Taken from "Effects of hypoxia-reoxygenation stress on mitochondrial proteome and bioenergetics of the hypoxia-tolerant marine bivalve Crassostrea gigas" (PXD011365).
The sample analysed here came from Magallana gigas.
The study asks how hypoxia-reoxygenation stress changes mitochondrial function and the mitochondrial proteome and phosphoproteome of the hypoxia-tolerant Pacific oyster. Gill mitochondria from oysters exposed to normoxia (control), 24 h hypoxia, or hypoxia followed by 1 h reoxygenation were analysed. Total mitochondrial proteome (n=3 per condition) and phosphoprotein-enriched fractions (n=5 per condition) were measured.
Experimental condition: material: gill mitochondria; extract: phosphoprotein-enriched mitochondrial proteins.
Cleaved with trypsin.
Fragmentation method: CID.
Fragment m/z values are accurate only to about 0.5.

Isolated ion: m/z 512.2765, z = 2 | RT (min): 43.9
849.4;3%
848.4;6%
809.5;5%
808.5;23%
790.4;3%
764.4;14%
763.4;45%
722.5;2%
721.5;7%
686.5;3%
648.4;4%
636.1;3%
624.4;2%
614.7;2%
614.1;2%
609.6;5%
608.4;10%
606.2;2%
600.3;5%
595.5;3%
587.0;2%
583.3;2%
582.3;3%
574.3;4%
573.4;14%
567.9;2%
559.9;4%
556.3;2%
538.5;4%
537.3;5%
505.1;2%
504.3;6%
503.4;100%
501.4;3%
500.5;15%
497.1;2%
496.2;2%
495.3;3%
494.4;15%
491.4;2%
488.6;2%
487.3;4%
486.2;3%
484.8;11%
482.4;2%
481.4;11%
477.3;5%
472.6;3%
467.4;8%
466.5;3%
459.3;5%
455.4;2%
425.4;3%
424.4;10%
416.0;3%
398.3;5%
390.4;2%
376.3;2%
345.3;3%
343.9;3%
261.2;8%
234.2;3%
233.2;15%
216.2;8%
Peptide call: NTSLAIYNK (prob. 99%)
PTMs: none
Molecular formula: C45H74N12O15
Calculated mass: 1022.5397 Da
Error: -1.2 ppm
Share of listed intensity explained: 56%
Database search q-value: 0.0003
Residues the ladder does not order: N1-T2, N8-K9
Explained peaks: 216.2 [b(2)+] | 261.2 [y(2)+] | 398.3 [b(4)-H2O+] | 424.4 [y(3)+] | 425.4 [y(3)+ M+1] | 459.3 [a(5)+] | 487.3 [b(5)+] | 503.4 [precursor-H2O++] | 537.3 [y(4)+] | 582.3 [b(6)-H2O+] | 608.4 [y(5)+] | 721.5 [y(6)+] | 722.5 [y(6)+ M+1] | 763.4 [b(7)+] | 764.4 [b(7)+ M+1] | 790.4 [y(7)-H2O+] | 808.5 [y(7)+] | 809.5 [y(7)+ M+1]